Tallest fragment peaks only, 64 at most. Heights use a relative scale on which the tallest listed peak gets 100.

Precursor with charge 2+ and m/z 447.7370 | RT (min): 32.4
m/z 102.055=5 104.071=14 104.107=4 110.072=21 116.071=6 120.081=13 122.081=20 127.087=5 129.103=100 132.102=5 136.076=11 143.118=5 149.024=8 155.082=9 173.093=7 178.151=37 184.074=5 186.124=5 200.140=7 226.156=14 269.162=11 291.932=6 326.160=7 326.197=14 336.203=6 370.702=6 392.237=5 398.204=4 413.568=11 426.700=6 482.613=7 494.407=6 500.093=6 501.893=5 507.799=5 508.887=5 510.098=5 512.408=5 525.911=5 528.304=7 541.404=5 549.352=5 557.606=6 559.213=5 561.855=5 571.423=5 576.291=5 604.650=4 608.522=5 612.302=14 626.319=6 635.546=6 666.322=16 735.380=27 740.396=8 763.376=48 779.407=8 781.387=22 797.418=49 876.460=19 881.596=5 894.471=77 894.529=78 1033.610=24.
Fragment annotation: {"132.102": "y1", "269.162": "y2", "612.302": "y5", "740.396": "y6", "370.702": "y6²⁺", "797.418": "y7", "155.082": "b2", "398.204": "b4", "626.319": "b6", "763.376": "b7", "779.407": "y7-H2O", "127.087": "a2", "735.380": "a7", "894.471": "parent", "110.072": "H immonium"}
Proposed sequence: PGKDLDHI, probability 0.99
Modified residues: none; Molecular formula: C39H63N11O13; Calculated mass: 893.4607 Da; Share of listed intensity explained: 34%; From protein: General vesicular transport factor p115 (USO1, O60763); Location: 955-962; Neutral mass: 893.459 Da; Order not shown by the fragments: L5-D6

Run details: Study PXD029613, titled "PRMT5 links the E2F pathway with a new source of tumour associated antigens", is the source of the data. Sample origin: Homo sapiens. Sample conditions: strain: HCT116; material: colon cancer cells. Peptides analyzed as is, no protease digest. Measured on Orbitrap Fusion Lumos.